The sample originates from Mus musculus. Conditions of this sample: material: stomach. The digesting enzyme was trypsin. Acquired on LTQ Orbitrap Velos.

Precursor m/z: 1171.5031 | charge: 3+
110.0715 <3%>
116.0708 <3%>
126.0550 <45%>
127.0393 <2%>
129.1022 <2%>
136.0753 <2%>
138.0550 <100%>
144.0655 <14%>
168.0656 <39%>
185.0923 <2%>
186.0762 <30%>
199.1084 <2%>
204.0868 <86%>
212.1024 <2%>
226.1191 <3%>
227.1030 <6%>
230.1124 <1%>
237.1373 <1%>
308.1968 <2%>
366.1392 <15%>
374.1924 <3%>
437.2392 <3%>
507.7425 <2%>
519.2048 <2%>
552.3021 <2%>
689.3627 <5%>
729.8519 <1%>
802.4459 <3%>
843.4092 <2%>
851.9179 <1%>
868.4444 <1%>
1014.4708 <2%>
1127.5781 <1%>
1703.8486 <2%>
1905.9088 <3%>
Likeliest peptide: DNATQEEILHYLEK carrying about 1810 Da of N-glycan of unsettled composition
Confidence: high
Observed mass: 3511.487 Da
Peaks accounted for: [(138.0550, "ox HexNAc fragment"), (204.0868, "ox HexNAc"), (168.0656, "ox HexNAc-2H2O"), (186.0762, "ox HexNAc-H2O"), (366.1392, "ox HexHexNAc"), (144.0655, "ox HexNAc fragment"), (689.3627, "y5"), (1905.9088, "Y1"), (802.4459, "y6"), (110.0715, "imm H"), (1014.4708, "b9"), (552.3021, "y4"), (136.0753, "imm Y"), (129.1022, "y1-H2O"), (212.1024, "int. TQ-H2O"), (230.1124, "int. TQ"), (851.9179, "Y0++")]